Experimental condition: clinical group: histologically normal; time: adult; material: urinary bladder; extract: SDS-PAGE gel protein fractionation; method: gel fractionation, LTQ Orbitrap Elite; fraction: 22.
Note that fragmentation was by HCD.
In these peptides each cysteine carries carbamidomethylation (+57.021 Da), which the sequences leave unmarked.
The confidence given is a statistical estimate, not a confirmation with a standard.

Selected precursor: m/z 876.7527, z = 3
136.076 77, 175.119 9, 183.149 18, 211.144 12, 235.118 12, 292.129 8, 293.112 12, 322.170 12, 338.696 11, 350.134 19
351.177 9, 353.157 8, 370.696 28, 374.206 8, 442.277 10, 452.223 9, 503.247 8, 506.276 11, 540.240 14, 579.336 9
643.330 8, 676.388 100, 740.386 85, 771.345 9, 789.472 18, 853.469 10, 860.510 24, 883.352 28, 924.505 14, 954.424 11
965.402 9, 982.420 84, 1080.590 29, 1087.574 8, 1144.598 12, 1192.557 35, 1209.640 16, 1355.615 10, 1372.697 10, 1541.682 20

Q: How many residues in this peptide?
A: 24 amino acid residues.

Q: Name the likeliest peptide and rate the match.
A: DSGDGVTHNVPIYEGYALPHAIM[+15.9949]R (prob. 99%)

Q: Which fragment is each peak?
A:
175.119 → y1
506.276 → y4
643.330 → y5
322.170 → y5^2
740.386 → y6
370.696 → y6^2
853.469 → y7
924.505 → y8
1087.574 → y9
1144.598 → y10
883.352 → b9
982.420 → b10
540.240 → b11^2
1192.557 → b12
1355.615 → b13
1541.682 → b15
771.345 → b15^2
442.277 → y4-CH4SO
579.336 → y5-CH4SO
676.388 → y6-CH4SO
338.696 → y6-CH4SO^2
789.472 → y7-CH4SO
860.510 → y8-CH4SO
1080.590 → y10-CH4SO
1209.640 → y11-CH4SO
1372.697 → y12-CH4SO
965.402 → b10-NH3
954.424 → a10
183.149 → internal-PI-CO
211.144 → internal-PI
235.118 → internal-PH
292.129 → internal-GYA
293.112 → internal-YE
350.134 → internal-YEG
351.177 → internal-HNV
353.157 → internal-THN
374.206 → internal-PIY
452.223 → internal-VTHN
503.247 → internal-PIYE
136.076 → imm Y

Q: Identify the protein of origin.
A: Actin, alpha skeletal muscle (ACTA1, P68133), residues 156 to 179 (not unique: other genes encoding it, 3).

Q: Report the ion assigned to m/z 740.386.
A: The peak at m/z 740.386 belongs to y6, i.e. the last 6 residues (PHAIMR), charge 1+.